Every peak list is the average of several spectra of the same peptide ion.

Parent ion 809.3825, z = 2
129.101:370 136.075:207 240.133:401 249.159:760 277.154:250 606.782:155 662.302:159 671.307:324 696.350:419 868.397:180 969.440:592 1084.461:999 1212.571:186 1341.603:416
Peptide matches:
- YIEKDTGDIFC[+57.0215]TR - 0.99
Formula: C70H108N18O24S; Explained intensity: 86%; Order not fixed by the main ion series: Y1-I2, G7-D8, I9-R13
Marked peaks:
y5	696.35
y7	868.40
y8	969.44
y9	1084.46
y10	1212.57
y10++	606.78
y11	1341.60
y11++	671.31
b2	277.15
y11-H2O++	662.30
a2	249.16
Imm-Y	136.08

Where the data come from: In terms of species, the sample is from Homo sapiens. How were the ions fragmented? By HCD.